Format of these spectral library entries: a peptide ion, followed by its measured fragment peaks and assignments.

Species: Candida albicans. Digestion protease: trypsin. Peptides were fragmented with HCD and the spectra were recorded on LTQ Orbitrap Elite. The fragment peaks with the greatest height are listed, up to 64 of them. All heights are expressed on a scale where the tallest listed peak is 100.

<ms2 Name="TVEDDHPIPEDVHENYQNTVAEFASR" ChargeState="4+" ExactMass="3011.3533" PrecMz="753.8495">
<Mz>680.340 173.130 480.261 779.409 609.303 110.072 201.125 1009.946 697.282 945.916 907.421 333.190 1067.468 120.082 101.072 707.304 864.383 175.120 201.088 1108.488 932.423 669.287 1248.543 497.165 994.504 880.454 1066.973 198.088 954.429 245.126 262.153 931.923 807.361 909.886 173.094 102.056 739.659 136.076 1347.613 1053.482 1001.436 469.170 845.859 1044.971 679.298 183.151 216.099 1058.456 129.103 348.159 745.333 463.234 764.819 128.108 763.352 1048.431 938.429 742.836 854.874 316.162 1117.494 764.329 996.441 739.324</Mz>
<abundance>100 73 30 28 26 22 22 13 12 12 12 12 11 11 10 10 10 10 8 8 7 7 7 7 7 7 6 6 6 5 5 5 5 5 5 4 4 4 4 4 4 4 4 4 4 4 4 4 4 4 4 4 3 3 3 3 3 3 3 3 3 3 3 3</abundance>
<annotation>"y6" "a2" "y4" "y7" "y5" "H immonium" "b2" "b17(2+)" "b6" "b16(2+)" "b8" "y3" "b18(2+) M+1" "F immonium" "Q immonium" "int PEDVHE" "b15(2+)" "y1" "int AE" "b19-H2O(2+)" "y16-NH3(2+) M+1" "a6" "b11" "int EDDH" "y9" "y8" "b18(2+)" "int NT-H2O" "" "y2-NH3" "y2" "y16-NH3(2+)" "b14(2+)" "" "int AE-CO" "E immonium" "" "Y immonium" "b12" "y18(2+)" "b17-NH3(2+)" "" "" "y18-NH3(2+)" "" "" "int NT" "b18-NH3(2+)" "" "int AEF" "b19(3+)" "y4-NH3" "" "" "" "" "" "b13(2+)" "" "y3-NH3" "b19(2+)" "" "y17-NH3(2+)" ""</annotation>
</ms2>
ID confidence: near certain

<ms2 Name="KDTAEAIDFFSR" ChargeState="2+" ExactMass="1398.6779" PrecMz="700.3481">
<Mz>129.103 244.167 442.270 120.082 175.120 186.089 136.077 556.291 207.114 424.259 904.485 315.132 855.442 110.072 1156.570 1271.597 147.114 369.143 984.484 244.131 892.485 226.120 298.105 903.499 702.426 169.062 1055.520 132.078 386.168 341.147 158.093 316.115 671.319 185.166 169.098 201.088 784.403 102.056 141.067 187.072 372.228 201.124 244.095 235.108 227.104 1017.568 130.087 355.201 349.152 173.093 101.108 741.422 691.845 101.072 677.361 891.494 213.161 626.396 901.457 1088.613 268.167 217.082 185.129 245.130</Mz>
<abundance>100 59 52 49 47 39 37 33 32 31 29 27 26 25 24 24 22 21 20 20 19 19 18 17 16 16 15 15 15 15 14 14 14 14 13 13 13 13 13 13 12 12 12 12 11 11 11 11 10 10 10 10 10 10 9 9 9 9 8 8 8 8 8 8</abundance>
<annotation>"" "" "" "F immonium" "y1" "" "" "y4" "" "" "" "" "y7" "" "y10" "y11" "" "" "y8" "b2" "" "b2-H2O" "" "" "" "" "y9" "" "" "" "y1-NH3" "" "y5" "" "" "" "y6" "E immonium" "" "" "" "" "" "" "b2-NH3" "" "" "" "" "" "a1" "" "" "" "" "" "" "" "" "" "" "" "" ""</annotation>
</ms2>
ID confidence: near certain

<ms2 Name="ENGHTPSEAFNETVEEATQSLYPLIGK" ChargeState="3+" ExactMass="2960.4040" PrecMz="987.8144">
<Mz>527.359 204.136 120.082 317.220 690.422 211.145 129.103 890.539 539.223 923.391 1070.459 183.150 1119.658 147.114 327.132 136.077 244.094 698.793 521.214 905.384 201.125 324.230 259.094 186.125 130.087 803.511 1018.602 1052.452 226.084 1448.776 657.274 229.120 852.352 262.121 173.130 230.115 1190.693 102.056 1396.588 690.289 1313.546 374.209 1319.722 1184.507 438.176 110.072 1514.666 1513.671 299.137 834.340 213.089 216.099 330.132 101.072 487.296 1495.653 241.083 430.304 392.170 748.331 689.790 775.338 187.109 707.794</Mz>
<abundance>100 66 32 30 29 28 23 22 21 17 15 15 13 13 13 12 12 11 10 10 9 9 9 9 9 8 8 8 8 8 8 8 7 7 7 7 7 7 7 6 6 6 6 6 6 6 5 5 5 5 5 5 5 5 5 5 5 5 4 4 4 4 4 4</abundance>
<annotation>"y5" "y2" "F immonium" "y3" "y6" "int PL" "y1-H2O" "y8" "b5" "b9" "b10" "int PL-CO" "y10" "y1" "" "Y immonium" "b2" "b13-H2O(2+)" "b5-H2O" "b9-H2O" "int TV" "int PLI" "int EE" "y2-H2O" "y1-NH3" "y7" "y9" "b10-H2O" "b2-H2O" "y13" "b12(2+)" "int VE" "b8" "int FN" "int TV-CO" "int TQ" "y11" "a1" "b13-H2O" "" "b12" "int LYP" "y12" "b11" "b4" "H immonium" "b14 M+1" "b14" "" "b8-H2O" "" "a2" "int EEA" "Q immonium" "int LYPL" "b14-H2O" "int EE-H2O" "y4" "" "b14-H2O(2+)" "" "" "y2-NH3" "b13(2+)"</annotation>
</ms2>
ID confidence: near certain